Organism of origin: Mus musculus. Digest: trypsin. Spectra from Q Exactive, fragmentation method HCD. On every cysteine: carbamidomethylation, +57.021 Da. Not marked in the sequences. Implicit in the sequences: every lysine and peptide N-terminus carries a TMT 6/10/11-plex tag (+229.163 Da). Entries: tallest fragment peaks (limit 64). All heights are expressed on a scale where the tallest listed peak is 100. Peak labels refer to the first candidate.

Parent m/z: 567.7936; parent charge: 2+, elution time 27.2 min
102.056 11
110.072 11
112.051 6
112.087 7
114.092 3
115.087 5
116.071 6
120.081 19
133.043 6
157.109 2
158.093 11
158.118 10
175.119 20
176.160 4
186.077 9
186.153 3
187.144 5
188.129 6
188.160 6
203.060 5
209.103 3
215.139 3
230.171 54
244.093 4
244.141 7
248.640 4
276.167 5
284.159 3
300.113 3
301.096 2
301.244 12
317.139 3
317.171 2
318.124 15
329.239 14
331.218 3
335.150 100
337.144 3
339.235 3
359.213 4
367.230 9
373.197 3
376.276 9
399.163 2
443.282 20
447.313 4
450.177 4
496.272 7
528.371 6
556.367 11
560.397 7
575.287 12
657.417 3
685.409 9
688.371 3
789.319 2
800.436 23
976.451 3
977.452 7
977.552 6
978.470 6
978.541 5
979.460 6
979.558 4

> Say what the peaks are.
175.12 -> y_1 | 335.15 -> y_2 | 450.18 -> y_3 | 329.24 -> b_1 | 443.28 -> b_2 | 556.37 -> b_3 | 685.41 -> b_4 | 800.44 -> b_5 | 157.11 -> y_1-H2O | 158.09 -> y_1-NH3 | 317.14 -> y_2-H2O | 318.12 -> y_2-NH3 | 789.32 -> y_6-NH3 | 301.24 -> a_1 | 528.37 -> a_3 | 657.42 -> a_4 | 102.06 -> E immonium | 112.09 -> R-NH3 immonium | 133.04 -> C(cam) immonium | 230.17 -> cleaved tag

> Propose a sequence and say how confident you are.
  VNLEDCR: very strong

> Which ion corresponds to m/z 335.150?
m/z 335.150 is assigned as y_2, that is, the last 2 residues (CR), charge 1+.